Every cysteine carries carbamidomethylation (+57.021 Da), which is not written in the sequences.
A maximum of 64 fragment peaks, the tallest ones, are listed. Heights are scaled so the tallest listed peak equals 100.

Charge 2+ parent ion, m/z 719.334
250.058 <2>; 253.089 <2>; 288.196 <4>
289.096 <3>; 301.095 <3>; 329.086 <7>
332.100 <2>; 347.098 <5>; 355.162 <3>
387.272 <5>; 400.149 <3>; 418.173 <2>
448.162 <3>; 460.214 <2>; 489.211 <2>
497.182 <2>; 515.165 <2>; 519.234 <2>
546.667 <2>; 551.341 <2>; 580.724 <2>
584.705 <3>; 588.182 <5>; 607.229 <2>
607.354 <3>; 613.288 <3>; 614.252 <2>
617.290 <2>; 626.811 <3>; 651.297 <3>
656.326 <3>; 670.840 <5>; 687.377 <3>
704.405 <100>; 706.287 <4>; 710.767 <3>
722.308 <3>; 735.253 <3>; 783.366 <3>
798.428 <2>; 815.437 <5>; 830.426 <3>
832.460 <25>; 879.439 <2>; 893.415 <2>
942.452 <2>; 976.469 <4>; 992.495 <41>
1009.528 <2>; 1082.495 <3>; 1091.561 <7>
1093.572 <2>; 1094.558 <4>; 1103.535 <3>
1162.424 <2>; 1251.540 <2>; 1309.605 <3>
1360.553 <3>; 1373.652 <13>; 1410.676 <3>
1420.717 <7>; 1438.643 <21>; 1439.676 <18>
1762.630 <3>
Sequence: EGCVCQPGYVLR (prob. 99%)
Calculated mass: 1436.6541 Da
Backbone bonds with an ion: 6 of 11
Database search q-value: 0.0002
Neutral mass: 1436.653 Da
Order not shown by the fragments: E1-C3, G8-Y9, V10-R12
Assignments: internal CQ 289.096 | b3-H2O 329.086 | b3 347.098 | y3 387.272 | b5-H2O 588.182 | y5 607.354 | y6-NH3 687.377 | y6 704.405 | y7-NH3 815.437 | y7 832.460 | y8 992.495 | y9 1091.561

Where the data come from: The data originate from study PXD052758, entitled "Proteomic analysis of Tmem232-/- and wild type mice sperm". The sample was prepared from Mus musculus. Conditions of this sample: material: sperm from caudal epididymis; time: 8 weeks old; multiplexed genotypes: Tmem232 knockout and wild type. Enzymatic digestion was performed using trypsin. Mass spectrometer used: timsTOF Pro. Fragment m/z values are singly charged equivalents where a charge could be assigned, and as recorded otherwise.